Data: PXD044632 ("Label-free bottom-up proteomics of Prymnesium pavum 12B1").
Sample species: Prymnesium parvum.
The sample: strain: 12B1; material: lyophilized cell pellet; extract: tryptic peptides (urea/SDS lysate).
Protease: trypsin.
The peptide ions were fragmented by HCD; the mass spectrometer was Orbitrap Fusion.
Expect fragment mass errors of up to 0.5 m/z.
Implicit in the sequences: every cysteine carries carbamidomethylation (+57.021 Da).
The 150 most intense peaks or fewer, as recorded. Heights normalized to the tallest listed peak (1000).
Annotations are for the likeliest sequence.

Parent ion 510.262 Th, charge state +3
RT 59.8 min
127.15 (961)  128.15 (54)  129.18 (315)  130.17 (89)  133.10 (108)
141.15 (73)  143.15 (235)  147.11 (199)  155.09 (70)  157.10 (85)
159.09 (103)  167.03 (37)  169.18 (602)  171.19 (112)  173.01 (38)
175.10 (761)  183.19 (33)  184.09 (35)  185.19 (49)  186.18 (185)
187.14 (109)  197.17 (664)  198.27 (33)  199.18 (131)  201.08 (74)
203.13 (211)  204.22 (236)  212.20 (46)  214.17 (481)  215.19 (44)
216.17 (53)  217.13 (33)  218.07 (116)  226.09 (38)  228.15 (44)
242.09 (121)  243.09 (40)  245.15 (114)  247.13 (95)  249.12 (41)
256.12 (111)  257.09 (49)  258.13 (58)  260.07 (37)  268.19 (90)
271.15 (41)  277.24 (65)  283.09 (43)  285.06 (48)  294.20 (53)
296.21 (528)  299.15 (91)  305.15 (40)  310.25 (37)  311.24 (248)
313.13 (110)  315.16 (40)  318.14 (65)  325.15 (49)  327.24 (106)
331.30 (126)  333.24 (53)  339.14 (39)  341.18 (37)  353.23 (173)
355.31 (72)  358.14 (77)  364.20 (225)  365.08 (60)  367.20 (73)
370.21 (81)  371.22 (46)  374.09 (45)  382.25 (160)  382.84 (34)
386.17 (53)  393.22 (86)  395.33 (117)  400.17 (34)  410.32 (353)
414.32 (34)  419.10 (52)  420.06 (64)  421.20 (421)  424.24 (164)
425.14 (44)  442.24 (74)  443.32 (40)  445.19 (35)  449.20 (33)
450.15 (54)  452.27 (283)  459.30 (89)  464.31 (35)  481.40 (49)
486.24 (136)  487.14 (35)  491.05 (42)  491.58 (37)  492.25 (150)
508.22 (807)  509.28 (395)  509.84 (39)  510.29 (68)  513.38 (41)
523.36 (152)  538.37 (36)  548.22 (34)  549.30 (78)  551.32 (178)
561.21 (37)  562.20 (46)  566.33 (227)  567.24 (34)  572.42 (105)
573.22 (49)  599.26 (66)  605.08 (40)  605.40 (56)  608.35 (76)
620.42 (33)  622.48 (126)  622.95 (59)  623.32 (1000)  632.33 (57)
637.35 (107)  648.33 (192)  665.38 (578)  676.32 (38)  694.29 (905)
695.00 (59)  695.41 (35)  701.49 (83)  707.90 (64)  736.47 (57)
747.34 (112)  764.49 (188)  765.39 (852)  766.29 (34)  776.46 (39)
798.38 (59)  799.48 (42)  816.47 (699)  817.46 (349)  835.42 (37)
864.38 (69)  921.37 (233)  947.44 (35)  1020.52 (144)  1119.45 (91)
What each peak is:
- 129.18: y1-H2O
- 147.11: y1
- 186.18: a2 or y2-H2O
- 204.22: y2
- 214.17: b2
- 294.20: b3-NH3
- 311.24: b3
- 364.20: y3
- 365.08: y3 13C
- 382.25: a4
- 393.22: b4-NH3
- 410.32: b4
- 421.20: y4
- 452.27: y10-H2O²⁺
- 508.22: y5
- 551.32: y12-H2O²⁺
- 608.35: b6
- 623.32: y6
- 665.38: b7
- 676.32: y7-H2O
- 694.29: y7
- 764.49: b8
- 765.39: y8
- 766.29: y8 13C
- 864.38: y9
- 921.37: y10
- 1020.52: y11
- 1119.45: y12
Ranked matches:
1) VNPVVVGVAADSGCGK, probability 0.99
Mods: only the fixed ones | Elemental formula: C64H109N19O22S | Calculated monoisotopic mass: 1527.7715 Da | Bond coverage: 14 of 15 | Measured neutral mass: 1527.764 Da | Cleavage: one end was not made by the enzyme | Residues whose order the peaks leave open: V1-N2